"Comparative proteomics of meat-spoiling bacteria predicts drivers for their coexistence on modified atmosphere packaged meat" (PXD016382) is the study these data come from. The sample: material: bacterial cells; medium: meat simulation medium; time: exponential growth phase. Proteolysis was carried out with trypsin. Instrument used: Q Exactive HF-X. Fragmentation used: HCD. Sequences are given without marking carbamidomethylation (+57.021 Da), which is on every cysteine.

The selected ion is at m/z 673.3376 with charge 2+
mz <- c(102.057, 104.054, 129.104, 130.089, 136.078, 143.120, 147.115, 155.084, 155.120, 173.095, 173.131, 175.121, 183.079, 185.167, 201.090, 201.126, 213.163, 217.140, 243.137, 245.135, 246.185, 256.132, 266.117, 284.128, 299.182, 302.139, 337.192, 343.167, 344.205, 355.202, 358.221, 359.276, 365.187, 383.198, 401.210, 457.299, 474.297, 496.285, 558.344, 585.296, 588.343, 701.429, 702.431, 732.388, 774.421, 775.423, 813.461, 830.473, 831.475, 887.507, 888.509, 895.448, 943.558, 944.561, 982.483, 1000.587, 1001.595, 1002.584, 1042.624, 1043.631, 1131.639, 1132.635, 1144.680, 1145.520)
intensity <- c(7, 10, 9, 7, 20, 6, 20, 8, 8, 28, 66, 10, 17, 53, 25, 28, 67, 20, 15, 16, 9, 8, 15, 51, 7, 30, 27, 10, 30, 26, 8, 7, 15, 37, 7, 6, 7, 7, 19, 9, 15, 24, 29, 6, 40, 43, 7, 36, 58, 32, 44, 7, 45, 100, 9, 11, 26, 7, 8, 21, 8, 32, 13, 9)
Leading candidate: SIYSYIEDDLK (prob. 0.90)
Error: +11.7 ppm | Matched intensity: 13% | Precursor neutral mass: 1344.661 Da | Order not fixed by the main ion series: S1-I2, I6-L10
Explained peaks:
a2+ 173.131
b2+ 201.126
y1+ 147.115
immonium Y 136.078
y8+ 982.483
y1-H2O+ 129.104
immonium E 102.057
y1-NH3+ 130.089
y7+ 895.448
y6+ 732.388
Likely co-fragmented peptide: EATVLELNDLVK [z=2] - b2+ 201.090, y2+ 246.185, b3+ 302.139, b4+ 401.210, y4+ 474.297, y5+ 588.343, y6+ 701.429, y7+ 830.473, y8+ 943.558, y9+ 1042.624